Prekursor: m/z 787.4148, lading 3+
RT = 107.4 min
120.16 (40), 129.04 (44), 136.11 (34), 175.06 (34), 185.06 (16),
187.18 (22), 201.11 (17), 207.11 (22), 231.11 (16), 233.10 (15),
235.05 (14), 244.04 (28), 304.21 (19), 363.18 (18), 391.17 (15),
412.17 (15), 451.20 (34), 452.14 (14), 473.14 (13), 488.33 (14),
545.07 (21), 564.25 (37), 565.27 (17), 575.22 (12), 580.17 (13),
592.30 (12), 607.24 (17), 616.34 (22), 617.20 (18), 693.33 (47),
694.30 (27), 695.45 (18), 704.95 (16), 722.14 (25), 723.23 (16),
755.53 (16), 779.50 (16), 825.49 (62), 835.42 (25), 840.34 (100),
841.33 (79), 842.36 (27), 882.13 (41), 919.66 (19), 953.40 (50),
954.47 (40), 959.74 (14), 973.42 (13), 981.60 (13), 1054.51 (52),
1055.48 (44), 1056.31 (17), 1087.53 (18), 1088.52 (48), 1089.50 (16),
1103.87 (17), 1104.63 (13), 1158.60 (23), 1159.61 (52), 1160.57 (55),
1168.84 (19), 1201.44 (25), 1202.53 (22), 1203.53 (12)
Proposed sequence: KVIAGFAGGTADAFTLFELFER, confident
Modified residues: none
Elemental formula: C111H166N26O31
Monoisotopic mass: 2359.2212 Da
Error: +0.6 ppm
Bonds covered: 14 of 21
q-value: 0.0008
Observed mass: 2359.223 Da
Residues whose order the peaks leave open: K1-A4, A7-A11
Ions assigned:
m/z 175.06: y1
m/z 304.21: y2
m/z 451.20: y3
m/z 564.25: y4
m/z 693.33: y5
m/z 840.34: y6
m/z 953.40: y7
m/z 1054.51: y8
m/z 1201.44: y9
m/z 412.17: b4
m/z 207.11: b4++
m/z 235.05: b5++
m/z 616.34: b6
m/z 973.42: b11
m/z 1088.52: b12
m/z 545.07: b12++
m/z 1159.61: b13
m/z 580.17: b13++
m/z 825.49: b17-H2O++
m/z 120.16: immonium F
m/z 452.14: y3 M+1
m/z 565.27: y4 M+1
m/z 1089.50: b12 M+1
m/z 1202.53: y9 M+1

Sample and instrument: The digestion used trypsin. Instrument used: Orbitrap Fusion. Fragmentation used: HCD. The fragment scans are low resolution (about ±0.5 m/z).